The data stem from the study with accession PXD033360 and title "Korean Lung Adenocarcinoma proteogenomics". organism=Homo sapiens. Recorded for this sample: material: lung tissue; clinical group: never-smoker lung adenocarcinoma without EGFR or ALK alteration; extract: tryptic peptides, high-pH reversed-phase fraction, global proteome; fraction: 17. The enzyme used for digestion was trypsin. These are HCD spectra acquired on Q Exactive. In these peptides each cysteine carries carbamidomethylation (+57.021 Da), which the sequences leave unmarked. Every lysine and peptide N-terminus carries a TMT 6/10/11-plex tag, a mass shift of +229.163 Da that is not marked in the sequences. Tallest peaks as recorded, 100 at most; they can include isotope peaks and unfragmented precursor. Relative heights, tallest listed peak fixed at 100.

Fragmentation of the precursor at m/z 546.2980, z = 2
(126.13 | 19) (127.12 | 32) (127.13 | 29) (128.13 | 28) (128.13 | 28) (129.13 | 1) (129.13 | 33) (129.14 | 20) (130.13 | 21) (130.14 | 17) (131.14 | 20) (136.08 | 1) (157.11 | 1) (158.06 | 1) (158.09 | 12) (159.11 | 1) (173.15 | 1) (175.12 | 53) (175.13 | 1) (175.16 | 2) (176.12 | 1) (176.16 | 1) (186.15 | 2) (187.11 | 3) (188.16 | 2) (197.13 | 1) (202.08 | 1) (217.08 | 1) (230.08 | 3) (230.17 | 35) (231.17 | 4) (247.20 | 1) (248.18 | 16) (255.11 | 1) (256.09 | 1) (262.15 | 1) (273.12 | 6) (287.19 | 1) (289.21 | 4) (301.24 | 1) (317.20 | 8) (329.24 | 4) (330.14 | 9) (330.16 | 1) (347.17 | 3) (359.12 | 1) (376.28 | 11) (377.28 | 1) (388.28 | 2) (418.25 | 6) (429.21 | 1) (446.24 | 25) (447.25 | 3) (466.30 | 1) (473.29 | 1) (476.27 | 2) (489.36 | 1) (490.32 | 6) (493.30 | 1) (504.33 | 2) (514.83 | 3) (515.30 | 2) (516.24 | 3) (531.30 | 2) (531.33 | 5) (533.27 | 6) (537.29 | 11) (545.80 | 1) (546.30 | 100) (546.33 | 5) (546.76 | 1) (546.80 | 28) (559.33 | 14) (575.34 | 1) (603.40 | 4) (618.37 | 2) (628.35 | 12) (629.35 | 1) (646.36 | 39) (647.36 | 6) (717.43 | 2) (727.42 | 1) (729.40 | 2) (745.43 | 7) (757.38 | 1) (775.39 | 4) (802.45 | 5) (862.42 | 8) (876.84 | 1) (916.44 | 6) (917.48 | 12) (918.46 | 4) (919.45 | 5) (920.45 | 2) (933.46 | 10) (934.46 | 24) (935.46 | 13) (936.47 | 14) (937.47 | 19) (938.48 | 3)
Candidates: {"SEISVGDR": "confident"}
Mods: only the fixed ones; Calculated mass: 1090.5821 Da; Share of listed intensity explained: 77%; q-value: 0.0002; Protein match: Spermatogenesis-associated protein 20 (SPATA20, Q8TB22); Residues: 227-234; Measured neutral mass: 1090.581 Da; Order not shown by the fragments: none
Marked peaks: y1 at 175.12 | y3 at 347.17 | y5 at 533.27 | y7 at 775.39 | b1 at 317.20 | b2 at 446.24 | b3 at 559.33 | b4 at 646.36 | b5 at 745.43 | b6 at 802.45 | b7 at 917.48 | y1-18 at 157.11 | y1-17 at 158.09 | y2-17 at 273.12 | y3-17 at 330.14 | y4-17 at 429.21 | y5-17 at 516.24 | y7-18 at 757.38 | b4-18 at 628.35 | b5-18 at 727.42 | a1 at 289.21 | a2 at 418.25 | a3 at 531.33 | a4 at 618.37 | a5 at 717.43 | prec-18^2+ at 537.29 | prec^2+ at 546.30 | int SV-28 at 159.11 | int SV at 187.11 | intact tag at 230.17 | tag reporter at 126.13 | tag reporter at 127.12 | tag reporter at 127.13 | tag reporter at 128.13 | tag reporter at 128.13 | tag reporter at 129.13 | tag reporter at 129.13 | tag reporter at 129.14 | tag reporter at 130.13 | tag reporter at 130.14 | tag reporter at 131.14 | y1 isotope at 176.12 | intact tag isotope at 231.17 | b2 isotope at 447.25 | prec^2+ isotope at 546.80 | b4-18 isotope at 629.35 | b4 isotope at 647.36